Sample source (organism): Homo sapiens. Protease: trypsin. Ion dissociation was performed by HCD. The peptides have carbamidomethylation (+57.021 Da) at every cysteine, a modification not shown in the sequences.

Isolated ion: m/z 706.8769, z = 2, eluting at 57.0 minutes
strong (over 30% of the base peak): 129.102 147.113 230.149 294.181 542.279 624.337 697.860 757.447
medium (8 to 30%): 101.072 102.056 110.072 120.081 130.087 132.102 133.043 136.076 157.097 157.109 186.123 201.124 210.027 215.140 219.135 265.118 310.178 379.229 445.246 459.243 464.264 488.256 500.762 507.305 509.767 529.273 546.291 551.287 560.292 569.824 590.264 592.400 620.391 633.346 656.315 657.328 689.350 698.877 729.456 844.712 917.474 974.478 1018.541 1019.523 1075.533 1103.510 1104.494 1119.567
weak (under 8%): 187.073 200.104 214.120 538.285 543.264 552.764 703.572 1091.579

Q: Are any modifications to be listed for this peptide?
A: No modification to report.

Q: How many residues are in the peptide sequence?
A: Residues: 12.

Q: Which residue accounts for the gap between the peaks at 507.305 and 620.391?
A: Between the peaks lies a gap of 113.086, matching leucine or isoleucine (L/I), for which the residue mass is 113.084.

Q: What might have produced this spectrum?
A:
* RPPGVLHCTTKF: 0.99

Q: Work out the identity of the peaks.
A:
m/z 110.072: immonium H
m/z 120.081: immonium F
m/z 133.043: immonium C(cam)
m/z 294.181: y2
m/z 379.229: b7^2
m/z 459.243: b8^2
m/z 500.762: b9-18^2
m/z 507.305: b5
m/z 509.767: b9^2
m/z 551.287: b10-18^2
m/z 560.292: b10^2
m/z 620.391: b6
m/z 624.337: b11^2
m/z 656.315: y5
m/z 697.860: precursor-18^2
m/z 729.456: a7
m/z 757.447: b7
m/z 917.474: b8
m/z 1018.541: b9
m/z 1091.579: a10
m/z 1119.567: b10

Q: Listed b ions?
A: b5, b6, b7, b8, b9, b10 and b11.

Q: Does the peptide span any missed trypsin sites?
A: 1; cleavage was missed after K11.